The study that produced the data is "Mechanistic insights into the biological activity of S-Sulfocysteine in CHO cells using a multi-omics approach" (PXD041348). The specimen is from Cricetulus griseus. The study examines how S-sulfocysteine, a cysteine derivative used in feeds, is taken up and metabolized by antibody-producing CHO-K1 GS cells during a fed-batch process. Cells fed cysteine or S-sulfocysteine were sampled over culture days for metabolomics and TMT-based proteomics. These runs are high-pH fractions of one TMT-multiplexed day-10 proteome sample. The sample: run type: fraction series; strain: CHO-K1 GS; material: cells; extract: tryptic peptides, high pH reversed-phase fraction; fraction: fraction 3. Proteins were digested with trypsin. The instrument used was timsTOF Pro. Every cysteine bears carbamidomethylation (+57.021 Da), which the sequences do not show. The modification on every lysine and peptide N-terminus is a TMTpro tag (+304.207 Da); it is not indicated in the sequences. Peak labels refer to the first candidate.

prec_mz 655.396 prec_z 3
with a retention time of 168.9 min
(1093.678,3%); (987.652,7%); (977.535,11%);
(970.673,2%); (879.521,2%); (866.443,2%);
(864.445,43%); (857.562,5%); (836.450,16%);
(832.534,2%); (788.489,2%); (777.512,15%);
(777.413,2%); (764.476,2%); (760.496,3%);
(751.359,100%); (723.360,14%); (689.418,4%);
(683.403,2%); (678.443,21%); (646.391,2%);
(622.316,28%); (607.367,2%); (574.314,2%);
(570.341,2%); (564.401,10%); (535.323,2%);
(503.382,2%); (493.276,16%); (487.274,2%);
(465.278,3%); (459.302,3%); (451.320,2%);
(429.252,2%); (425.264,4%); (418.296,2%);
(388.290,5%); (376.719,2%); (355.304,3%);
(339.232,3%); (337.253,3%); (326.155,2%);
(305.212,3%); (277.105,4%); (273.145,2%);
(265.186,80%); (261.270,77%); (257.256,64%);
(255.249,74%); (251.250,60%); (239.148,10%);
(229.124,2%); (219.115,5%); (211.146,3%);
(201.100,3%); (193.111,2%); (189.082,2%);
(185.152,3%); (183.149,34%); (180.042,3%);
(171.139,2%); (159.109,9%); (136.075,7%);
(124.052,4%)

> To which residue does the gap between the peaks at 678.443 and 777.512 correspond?
A difference of 99.069 is observed; it matches valine (V), residue mass 99.068.

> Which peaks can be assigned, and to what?
564.401 (y2) | 678.443 (y3) | 777.512 (y4) | 987.652 (y6) | 493.276 (b2) | 622.316 (b3) | 751.359 (b4) | 864.445 (b5) | 977.535 (b6) | 760.496 (y4-NH3) | 465.278 (a2) | 723.360 (a4) | 836.450 (a5) | 305.212 (whole tag)

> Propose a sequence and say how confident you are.
GMEELIPLVNKL 0.99

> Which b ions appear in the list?
b2, b3, b4, b5 and b6.

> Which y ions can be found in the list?
y2, y3, y4 and y6.

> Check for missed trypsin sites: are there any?
Yes: after K11 (1 in all).